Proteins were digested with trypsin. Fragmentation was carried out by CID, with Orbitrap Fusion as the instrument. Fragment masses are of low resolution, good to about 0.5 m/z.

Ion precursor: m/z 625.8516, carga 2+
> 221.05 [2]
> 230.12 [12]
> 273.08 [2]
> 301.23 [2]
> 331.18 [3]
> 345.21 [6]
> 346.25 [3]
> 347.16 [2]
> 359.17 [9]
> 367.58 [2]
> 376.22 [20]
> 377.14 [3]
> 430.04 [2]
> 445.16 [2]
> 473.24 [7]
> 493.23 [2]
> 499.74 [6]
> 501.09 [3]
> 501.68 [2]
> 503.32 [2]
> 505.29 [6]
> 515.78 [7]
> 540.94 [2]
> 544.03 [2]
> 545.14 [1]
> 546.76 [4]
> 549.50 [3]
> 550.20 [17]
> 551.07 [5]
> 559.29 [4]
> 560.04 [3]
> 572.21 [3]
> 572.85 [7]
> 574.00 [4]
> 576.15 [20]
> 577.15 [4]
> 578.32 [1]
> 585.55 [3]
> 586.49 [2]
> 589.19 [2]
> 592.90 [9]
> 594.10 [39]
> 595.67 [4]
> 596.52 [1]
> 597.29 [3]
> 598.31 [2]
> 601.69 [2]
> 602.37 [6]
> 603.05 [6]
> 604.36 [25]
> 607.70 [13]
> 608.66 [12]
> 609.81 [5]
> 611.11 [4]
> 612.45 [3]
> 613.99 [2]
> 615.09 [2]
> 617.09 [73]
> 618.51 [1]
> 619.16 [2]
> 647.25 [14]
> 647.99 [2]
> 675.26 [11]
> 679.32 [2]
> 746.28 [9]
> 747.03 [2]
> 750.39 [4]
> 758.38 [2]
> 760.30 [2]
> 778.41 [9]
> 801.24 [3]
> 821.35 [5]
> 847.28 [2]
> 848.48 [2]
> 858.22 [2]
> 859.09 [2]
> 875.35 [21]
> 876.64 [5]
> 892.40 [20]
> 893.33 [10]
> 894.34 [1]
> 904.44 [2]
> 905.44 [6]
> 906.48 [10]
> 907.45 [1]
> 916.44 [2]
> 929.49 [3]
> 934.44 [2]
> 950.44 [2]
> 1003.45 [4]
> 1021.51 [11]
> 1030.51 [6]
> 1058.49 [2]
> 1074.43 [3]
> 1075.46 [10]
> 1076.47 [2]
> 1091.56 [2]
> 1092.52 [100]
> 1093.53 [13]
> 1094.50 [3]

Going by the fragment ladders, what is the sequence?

Precursor m/z 625.8516, charge 2+, neutral mass 1249.689 Da.

y ions read from the C-terminal end; the starting point is water plus a proton (19.018):
y1 376.22: +357.20 = K(+229.16)
y2 505.29: +129.07 = E
y4 647.25: +141.96 = a gap consistent with A + A
y5 778.41: +131.16 = M
y6 892.40: +113.99 = N
Gap from the last y ion to MH+: 358.30 = E with the terminal +229.16

With a proton (1.007) as the starting point, the b ladder from the N-terminus reads:
b1 359.17: +358.16 = E with the terminal +229.16
b2 473.24: +114.07 = N
b3 604.36: +131.12 = M
b4 675.26: +70.90 = A
b5 746.28: +71.02 = A
b6 875.35: +129.07 = E
The last b ion falls 357.34 short of MH+ minus water, which corresponds to K(+229.16)

The matched peptide is [TMT6plex]-ENMAAEK[TMT6plex], calculated mass 1249.674 Da.

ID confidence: 0.98
Annotated peaks:
376.22  y1+
505.29  y2+
647.25  y4+
778.41  y5+
892.40  y6+
359.17  b1+
473.24  b2+
604.36  b3+
675.26  b4+
746.28  b5+
875.35  b6+
559.29  y3-NH3+
760.30  y5-H2O+
331.18  a1+
445.16  a2+
576.15  a3+
617.09  p-H2O++
377.14  y1+ isotope
893.33  y6+ isotope